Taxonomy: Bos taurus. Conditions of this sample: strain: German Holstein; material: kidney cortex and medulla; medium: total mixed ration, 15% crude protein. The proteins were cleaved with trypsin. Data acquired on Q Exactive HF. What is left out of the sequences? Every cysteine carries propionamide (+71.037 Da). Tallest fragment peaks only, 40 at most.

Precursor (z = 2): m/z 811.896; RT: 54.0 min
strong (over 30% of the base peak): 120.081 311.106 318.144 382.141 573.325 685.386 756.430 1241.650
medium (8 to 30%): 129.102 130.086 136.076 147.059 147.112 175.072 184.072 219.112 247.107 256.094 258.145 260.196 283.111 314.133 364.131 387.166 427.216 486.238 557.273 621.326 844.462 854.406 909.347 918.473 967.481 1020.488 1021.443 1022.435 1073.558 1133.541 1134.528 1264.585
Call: M(ox)YAPAW(diox)VAPEALQK (low, 40%) or something unlisted (low, 60%)
Measured neutral mass: 1621.777 Da
What each peak is:
mz,ion
129.10,y1-H2O
130.09,y1-NH3
136.08,imm(Y)
147.11,y1
247.11,b2-CH4SO
258.15,y2-NH3
283.11,a2
311.11,b2
318.14,b3-CH4SO
364.13,b3-H2O
382.14,b3
387.17,PAW(diox) internal
557.27,PAW(diox)VA internal
621.33,y11++
685.39,y6
756.43,y7
1073.56,y9
1241.65,y11